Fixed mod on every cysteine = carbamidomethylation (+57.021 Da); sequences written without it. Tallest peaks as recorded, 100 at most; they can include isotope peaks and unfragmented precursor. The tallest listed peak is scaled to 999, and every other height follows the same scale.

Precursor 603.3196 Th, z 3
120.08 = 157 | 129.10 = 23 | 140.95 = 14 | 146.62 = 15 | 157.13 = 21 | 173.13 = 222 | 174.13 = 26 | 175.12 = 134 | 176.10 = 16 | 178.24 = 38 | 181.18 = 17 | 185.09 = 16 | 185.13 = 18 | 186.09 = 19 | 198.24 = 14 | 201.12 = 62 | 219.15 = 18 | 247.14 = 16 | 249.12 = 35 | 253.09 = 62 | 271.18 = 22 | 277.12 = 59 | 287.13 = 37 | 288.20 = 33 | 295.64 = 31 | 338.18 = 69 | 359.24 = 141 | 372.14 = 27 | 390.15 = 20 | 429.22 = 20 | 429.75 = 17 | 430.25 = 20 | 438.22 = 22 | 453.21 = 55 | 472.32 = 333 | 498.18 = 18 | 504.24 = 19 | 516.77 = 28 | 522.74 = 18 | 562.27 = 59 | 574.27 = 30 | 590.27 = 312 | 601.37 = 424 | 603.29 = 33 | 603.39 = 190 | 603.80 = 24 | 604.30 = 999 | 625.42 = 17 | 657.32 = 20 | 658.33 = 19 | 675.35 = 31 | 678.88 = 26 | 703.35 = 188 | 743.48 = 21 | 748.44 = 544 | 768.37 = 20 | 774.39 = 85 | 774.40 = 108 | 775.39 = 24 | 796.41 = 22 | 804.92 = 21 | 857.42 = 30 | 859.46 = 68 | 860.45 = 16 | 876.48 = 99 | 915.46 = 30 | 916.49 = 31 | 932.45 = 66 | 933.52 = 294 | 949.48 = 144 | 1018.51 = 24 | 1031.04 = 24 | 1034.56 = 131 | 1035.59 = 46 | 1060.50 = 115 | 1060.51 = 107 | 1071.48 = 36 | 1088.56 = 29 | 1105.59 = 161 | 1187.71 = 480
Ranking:
1) TVHDHIATGQFEIALR, secure, 99%
Modified residues: none
Calculated mass: 1806.9377 Da
Precursor mass error: -0.4 ppm
Intensity explained: 59%
Cleavages seen: 14 of 15
Species: Trichoplusia ni
Residues the ladder does not order: T1-V2
Fragment assignments: y1 +R (175.12) | y2 +L (288.20) | y3 +A (359.24) | y4 +I (472.32) | y5 +E (601.37) | y6 +F (748.44) | y7 +Q (876.48) | y8 +G (933.52) | y9 +T (1034.56) | y10 +A (1105.59) | b2 +TV (201.12) | b3 +H (338.18) | b4 +D (453.21) | b5 +H (590.27) | b5(2+) (295.64) | b6 +I (703.35) | b7 +A (774.39) | b8(2+) +T (438.22) | b9 +G (932.45) | b10 +Q (1060.51) | y2-NH3 (271.18) | y7-NH3 (859.46) | y7-H2O(2+) (429.75) | y8-NH3 (916.49) | y10-NH3 (1088.56) | b8-H2O (857.42) | b8-H2O(2+) (429.22) | a2 (173.13) | internal IA-CO (157.13) | internal IA (185.13) | internal GQ (186.09) | internal FE-CO (249.12) | internal HD (253.09) | internal FE (277.12) | internal HDH (390.15) | Imm-F (120.08) | a2 M+1 (174.13) | b7 M+1 (775.39)

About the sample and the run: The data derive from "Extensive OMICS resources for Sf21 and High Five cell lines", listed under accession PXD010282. Organisms in this study: Spodoptera frugiperda and Trichoplusia ni. Sample details: strain: High Five; material: cells; extract: tryptic peptides, high pH reversed-phase prefractionated; method: MaxQuant Andromeda peak list, HCD FTMS. The proteins were cleaved with trypsin. Multiply charged fragments may be listed at their singly charged m/z, since the data were charge-deconvoluted.